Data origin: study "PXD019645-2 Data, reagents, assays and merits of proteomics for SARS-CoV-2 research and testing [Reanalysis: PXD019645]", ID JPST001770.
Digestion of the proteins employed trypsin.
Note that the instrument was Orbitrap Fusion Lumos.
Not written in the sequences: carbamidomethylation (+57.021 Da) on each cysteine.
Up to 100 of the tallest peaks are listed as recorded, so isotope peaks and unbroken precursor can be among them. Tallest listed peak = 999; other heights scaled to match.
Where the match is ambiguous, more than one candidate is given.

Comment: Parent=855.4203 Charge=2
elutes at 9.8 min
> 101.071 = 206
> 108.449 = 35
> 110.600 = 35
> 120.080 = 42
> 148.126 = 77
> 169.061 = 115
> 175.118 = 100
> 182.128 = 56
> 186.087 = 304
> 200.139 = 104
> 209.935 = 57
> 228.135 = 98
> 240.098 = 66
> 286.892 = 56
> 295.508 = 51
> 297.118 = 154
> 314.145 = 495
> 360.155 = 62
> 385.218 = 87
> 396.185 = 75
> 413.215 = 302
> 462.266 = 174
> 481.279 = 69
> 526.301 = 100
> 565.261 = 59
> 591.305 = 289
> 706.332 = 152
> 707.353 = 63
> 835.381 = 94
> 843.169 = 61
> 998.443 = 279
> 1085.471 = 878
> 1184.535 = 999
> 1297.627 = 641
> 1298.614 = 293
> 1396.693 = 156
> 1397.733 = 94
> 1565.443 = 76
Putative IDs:
  GQQVIVSYEDESSLR (99%)
Error: -0.4 ppm; Explained intensity: 82%; Bonds covered: 11 of 14; Order taken from the database: G1-Q2, S12-L14
Ion assignments: 1184.535 [y10], 1085.471 [y9], 1297.627 [y11], 314.145 [b3], 186.087 [b2], 413.215 [b4], 591.305 [y5], 998.443 [y8], 101.071 [imm. Q], 462.266 [y4], 1396.693 [y12], 297.118 [b3-NH3], 706.332 [y6], 169.061 [b2-NH3], 200.139 [internal-QV-CO], 526.301 [b5], 175.118 [y1], 228.135 [internal-QV], 835.381 [y7], 385.218 [a4], 396.185 [b4-NH3]